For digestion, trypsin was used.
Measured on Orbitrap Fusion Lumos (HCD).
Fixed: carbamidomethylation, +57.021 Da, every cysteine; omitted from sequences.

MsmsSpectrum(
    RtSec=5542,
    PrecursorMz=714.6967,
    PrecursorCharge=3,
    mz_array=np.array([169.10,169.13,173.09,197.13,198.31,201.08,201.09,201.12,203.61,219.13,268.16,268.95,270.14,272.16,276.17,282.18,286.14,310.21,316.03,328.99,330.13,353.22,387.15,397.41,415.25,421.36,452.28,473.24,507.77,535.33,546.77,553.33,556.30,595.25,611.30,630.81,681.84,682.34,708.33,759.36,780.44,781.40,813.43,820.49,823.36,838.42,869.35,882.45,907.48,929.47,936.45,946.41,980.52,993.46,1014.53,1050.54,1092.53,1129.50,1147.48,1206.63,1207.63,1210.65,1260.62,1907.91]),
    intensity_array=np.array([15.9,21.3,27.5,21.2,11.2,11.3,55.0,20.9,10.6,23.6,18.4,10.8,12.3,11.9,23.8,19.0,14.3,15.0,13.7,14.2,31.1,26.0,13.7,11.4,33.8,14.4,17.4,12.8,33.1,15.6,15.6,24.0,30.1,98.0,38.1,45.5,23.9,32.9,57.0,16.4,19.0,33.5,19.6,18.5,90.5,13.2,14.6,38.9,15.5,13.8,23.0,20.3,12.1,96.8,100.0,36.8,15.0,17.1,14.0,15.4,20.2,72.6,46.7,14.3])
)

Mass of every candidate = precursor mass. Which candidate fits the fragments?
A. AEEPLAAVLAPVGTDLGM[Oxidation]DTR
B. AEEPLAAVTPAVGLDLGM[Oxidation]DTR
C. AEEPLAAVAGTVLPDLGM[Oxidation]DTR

B: AEEPLAAVTPAVGLDLGM[Oxidation]DTR. Matches among the b and y ions: 9 for A, 18 for B and 9 for C.

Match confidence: almost certain
Fragment assignments:
169.10 → internal PA
173.09 → a2
201.09 → b2
201.12 → internal VT
268.16 → internal PAV
270.14 → internal TPA
272.16 → internal AVT
276.17 → y2
282.18 → internal PLA
286.14 → internal GLD
330.13 → b3
353.22 → internal PLAA
452.28 → internal PLAAV
546.77 → y10++
553.33 → internal PLAAVT
595.25 → y5
611.30 → b6
630.81 → y12++
682.34 → b7
708.33 → y6
759.36 → y7-CH4SO
781.40 → b8
823.36 → y7
882.45 → b9
936.45 → y8
993.46 → y9
1050.54 → b11
1092.53 → y10
1206.63 → b13
1207.63 → b13 M+1
1260.62 → y12